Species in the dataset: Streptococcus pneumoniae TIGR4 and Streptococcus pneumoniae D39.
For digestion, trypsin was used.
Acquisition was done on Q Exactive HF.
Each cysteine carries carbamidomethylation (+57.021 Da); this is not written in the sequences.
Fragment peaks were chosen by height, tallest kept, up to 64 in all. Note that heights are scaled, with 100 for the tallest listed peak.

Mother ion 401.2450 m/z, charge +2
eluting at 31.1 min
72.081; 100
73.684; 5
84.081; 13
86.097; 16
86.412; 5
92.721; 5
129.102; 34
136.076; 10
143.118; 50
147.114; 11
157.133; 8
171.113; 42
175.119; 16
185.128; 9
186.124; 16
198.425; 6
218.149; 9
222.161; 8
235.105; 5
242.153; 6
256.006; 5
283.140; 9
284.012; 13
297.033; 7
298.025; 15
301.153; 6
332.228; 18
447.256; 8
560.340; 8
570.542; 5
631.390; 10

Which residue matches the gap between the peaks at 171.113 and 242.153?
For a gap of 71.040, the match is alanine (A), with residue mass 71.037.

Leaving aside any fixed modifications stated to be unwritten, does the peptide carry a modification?
None to report.

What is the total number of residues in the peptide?
The peptide has 8 residues.

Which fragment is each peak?
147.11 is y1; 332.23 is y3; 447.26 is y4; 560.34 is y5; 631.39 is y6; 171.11 is b2; 242.15 is b3; 129.10 is y1-H2O; 143.12 is a2; 157.13 is int AL-CO; 185.13 is int AL; 186.12 is int GK; 301.15 is int DGK; 72.08 is V immonium; 84.08 is K-NH3 immonium; 86.10 is L/I immonium

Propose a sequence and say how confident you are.
VAALDGKK, 99%

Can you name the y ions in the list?
y1, y3, y4, y5 and y6.

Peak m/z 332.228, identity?
m/z 332.228 represents y3, namely the last 3 residues (GKK), charge 1+.

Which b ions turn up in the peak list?
b2 and b3.